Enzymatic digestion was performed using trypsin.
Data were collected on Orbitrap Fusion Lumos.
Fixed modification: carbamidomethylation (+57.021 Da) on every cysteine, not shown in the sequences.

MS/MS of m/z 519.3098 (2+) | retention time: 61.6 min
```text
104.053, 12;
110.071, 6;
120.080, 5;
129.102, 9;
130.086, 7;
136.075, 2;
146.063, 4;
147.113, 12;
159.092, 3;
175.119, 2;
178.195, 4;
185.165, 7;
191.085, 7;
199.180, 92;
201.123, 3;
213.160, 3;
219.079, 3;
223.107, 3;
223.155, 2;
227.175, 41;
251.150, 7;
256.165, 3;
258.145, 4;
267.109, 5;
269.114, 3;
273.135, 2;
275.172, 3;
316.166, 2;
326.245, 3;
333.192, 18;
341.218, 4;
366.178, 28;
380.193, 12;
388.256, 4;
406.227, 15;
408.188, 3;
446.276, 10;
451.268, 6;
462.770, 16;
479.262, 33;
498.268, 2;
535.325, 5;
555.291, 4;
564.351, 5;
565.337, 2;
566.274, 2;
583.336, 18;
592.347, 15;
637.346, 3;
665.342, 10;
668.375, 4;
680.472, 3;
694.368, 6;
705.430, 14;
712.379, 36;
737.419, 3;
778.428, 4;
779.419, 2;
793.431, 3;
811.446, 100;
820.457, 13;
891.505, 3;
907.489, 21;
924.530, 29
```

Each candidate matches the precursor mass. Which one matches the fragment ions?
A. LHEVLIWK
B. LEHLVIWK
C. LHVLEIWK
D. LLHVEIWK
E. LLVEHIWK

E
Matched b and y ions per candidate: 11 for A, 9 for B, 9 for C, 11 for D and 14 for E.

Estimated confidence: very high, 99%
Ion assignments: 811.446 -> y6+ | 199.180 -> a2+ | 227.175 -> b2+ | 712.379 -> y5+ | 479.262 -> internal LVEH | 924.530 -> y7+ | 366.178 -> internal VEH | 333.192 -> y2+ | 583.336 -> y4+ | 462.770 -> y7++ | 592.347 -> b5+ | 406.227 -> y6++ | 705.430 -> b6+ | 147.113 -> y1+ | 380.193 -> internal EHI | 446.276 -> y3+ | 129.102 -> y1-H2O+ | 185.165 -> internal LV-CO | 130.086 -> y1-NH3+ | 251.150 -> internal HI | 110.071 -> imm(H) | 694.368 -> y5-H2O+ | 267.109 -> internal EH | 564.351 -> a5+ | 213.160 -> internal LV | 159.092 -> imm(W) | 891.505 -> b7+ | 326.245 -> b3+ | 793.431 -> y6-H2O+ | 316.166 -> y2-NH3+ | 566.274 -> internal EHIW | 223.155 -> internal HI-CO